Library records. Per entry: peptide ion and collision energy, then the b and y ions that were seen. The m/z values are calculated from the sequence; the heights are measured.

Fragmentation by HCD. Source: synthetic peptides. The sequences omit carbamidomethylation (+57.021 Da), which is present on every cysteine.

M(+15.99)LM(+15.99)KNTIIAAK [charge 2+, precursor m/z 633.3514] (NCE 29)
m=147.113 i=66 y1+
m=218.150 i=75 y2+
m=261.127 i=33 b2+
m=289.187 i=100 y3+
m=376.177 i=11 b6++
m=402.271 i=38 y4+
m=408.162 i=19 b3+
m=432.720 i=21 b7++
m=489.262 i=19 b8++
m=503.292 i=38 y9++
m=515.355 i=9 y5+
m=524.780 i=22 b9++
m=616.403 i=14 y6+
m=730.446 i=47 y7+
m=751.348 i=31 b6+
m=858.541 i=55 y8+
m=864.432 i=57 b7+
m=977.516 i=32 b8+
m=1005.576 i=42 y9+
m=1048.553 i=36 b9+
m=1119.590 i=27 b10+

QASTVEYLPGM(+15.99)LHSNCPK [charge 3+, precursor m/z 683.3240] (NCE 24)
m=147.113 i=4 y1+
m=200.103 i=16 b2+
m=244.166 i=5 y2+
m=287.135 i=5 b3+
m=371.669 i=4 y6++
m=388.183 i=3 b4+
m=487.251 i=3 b5+
m=518.239 i=1 y4+
m=530.239 i=3 y9++
m=578.766 i=100 y10++
m=605.271 i=6 y5+
m=616.294 i=2 b6+
m=635.308 i=37 y11++
m=716.839 i=36 y12++
m=722.350 i=2 b13++
m=742.330 i=6 y6+
m=779.357 i=2 b7+
m=781.361 i=81 y13++
m=830.895 i=18 y14++
m=855.414 i=2 y7+
m=881.419 i=8 y15++
m=892.441 i=2 b8+
m=924.935 i=32 y16++
m=960.453 i=6 y17++
m=1059.471 i=2 y9+
m=1156.524 i=32 y10+
m=1269.608 i=2 y11+

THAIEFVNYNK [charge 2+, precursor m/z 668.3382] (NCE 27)
m=147.113 i=6 y1+
m=239.114 i=100 b2+
m=261.156 i=12 y2+
m=310.151 i=54 b3+
m=350.177 i=1 b6++
m=423.235 i=15 b4+
m=424.219 i=7 y3+
m=538.262 i=17 y4+
m=552.278 i=11 b5+
m=617.814 i=25 y10++
m=637.330 i=7 y5+
m=699.346 i=10 b6+
m=784.399 i=14 y6+
m=798.414 i=10 b7+
m=912.457 i=8 b8+
m=913.441 i=26 y7+
m=1026.526 i=32 y8+
m=1075.521 i=6 b9+
m=1097.563 i=74 y9+
m=1189.564 i=3 b10+

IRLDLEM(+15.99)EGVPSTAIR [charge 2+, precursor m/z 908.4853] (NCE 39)
m=175.119 i=87 y1+
m=270.192 i=31 b2+
m=288.203 i=12 y2+
m=359.240 i=17 y3+
m=383.277 i=6 b3+
m=460.288 i=9 y4+
m=498.303 i=100 b4+
m=547.320 i=3 y5+
m=611.388 i=13 b5+
m=644.373 i=58 y6+
m=740.430 i=26 b6+
m=743.441 i=8 y7+
m=800.462 i=56 y8+
m=929.505 i=24 y9+
m=1073.530 i=7 b9+
m=1172.598 i=5 b10+

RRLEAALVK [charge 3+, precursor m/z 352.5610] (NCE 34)
m=147.113 i=19 y1+
m=157.108 i=2 b2++
m=246.181 i=3 y2+
m=278.172 i=16 b4++
m=313.690 i=23 b5++
m=349.209 i=100 b6++
m=405.751 i=50 b7++
m=455.285 i=4 b8++
m=626.373 i=4 b5+
m=697.410 i=21 b6+
m=810.494 i=7 b7+

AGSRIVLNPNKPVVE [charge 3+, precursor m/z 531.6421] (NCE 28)
m=129.066 i=2 b2+
m=148.060 i=65 y1+
m=243.145 i=2 b5++
m=247.129 i=24 y2+
m=292.679 i=10 b6++
m=349.221 i=7 b7++
m=372.199 i=4 b4+
m=391.724 i=100 y7++
m=406.243 i=11 b8++
m=443.250 i=18 y4+
m=448.745 i=6 y8++
m=454.769 i=1 b9++
m=485.283 i=10 b5+
m=511.791 i=4 b10++
m=571.345 i=11 y5+
m=575.838 i=4 b11++
m=584.352 i=54 b6+
m=624.365 i=3 b12++
m=673.899 i=23 b13++
m=685.388 i=11 y6+
m=697.436 i=56 b7+
m=723.433 i=10 b14++
m=732.930 i=3 y13++
m=761.441 i=2 y14++
m=782.441 i=64 y7+
m=811.478 i=81 b8+
m=896.484 i=6 y8+
m=1022.574 i=5 b10+
m=1150.669 i=2 b11+

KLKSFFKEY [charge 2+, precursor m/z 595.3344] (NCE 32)
m=182.081 i=74 y1+
m=242.186 i=48 b2+
m=311.124 i=17 y2+
m=370.281 i=22 b3+
m=439.219 i=43 y3+
m=440.276 i=30 b7++
m=474.745 i=17 y7++
m=504.797 i=100 b8++
m=531.287 i=9 y8++
m=586.287 i=30 y4+
m=604.382 i=13 b5+
m=733.356 i=9 y5+
m=751.450 i=74 b6+
m=820.388 i=43 y6+
m=879.545 i=52 b7+
m=948.483 i=87 y7+
m=1061.567 i=35 y8+

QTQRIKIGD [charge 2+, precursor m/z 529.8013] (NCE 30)
m=134.045 i=3 y1+
m=191.066 i=18 y2+
m=230.114 i=13 b2+
m=304.150 i=43 y3+
m=378.230 i=26 b6++
m=432.245 i=26 y4+
m=434.772 i=100 b7++
m=463.283 i=55 b8++
m=465.772 i=13 y8++
m=514.273 i=10 b4+
m=545.329 i=6 y5+
m=627.357 i=29 b5+
m=701.430 i=7 y6+
m=755.452 i=84 b6+
m=829.489 i=24 y7+
m=868.536 i=9 b7+
m=930.537 i=12 y8+

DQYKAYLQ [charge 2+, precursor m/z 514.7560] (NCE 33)
m=147.076 i=59 y1+
m=244.093 i=100 b2+
m=260.160 i=8 y2+
m=385.179 i=3 b6++
m=407.156 i=20 b3+
m=535.251 i=7 b4+
m=606.288 i=34 b5+
m=622.356 i=8 y5+
m=769.352 i=65 b6+
m=785.419 i=15 y6+
m=882.436 i=22 b7+

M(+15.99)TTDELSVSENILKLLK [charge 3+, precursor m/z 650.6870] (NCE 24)
m=147.113 i=8 y1+
m=249.090 i=39 b2+
m=260.197 i=4 y2+
m=350.138 i=2 b3+
m=373.281 i=4 y3+
m=421.297 i=4 y7++
m=465.165 i=2 b4+
m=485.818 i=2 y8++
m=501.376 i=3 y4+
m=529.334 i=15 y9++
m=578.869 i=13 y10++
m=594.208 i=3 b5+
m=614.460 i=8 y5+
m=622.385 i=40 y11++
m=678.927 i=24 y12++
m=707.292 i=3 b6+
m=727.544 i=2 y6+
m=743.448 i=16 y13++
m=794.324 i=3 b7+
m=800.961 i=40 y14++
m=841.587 i=5 y7+
m=845.932 i=3 b15++
m=851.485 i=100 y15++
m=902.009 i=25 y16++
m=970.630 i=3 y8+
m=1057.662 i=9 y9+
m=1156.730 i=1 y10+
m=1243.762 i=2 y11+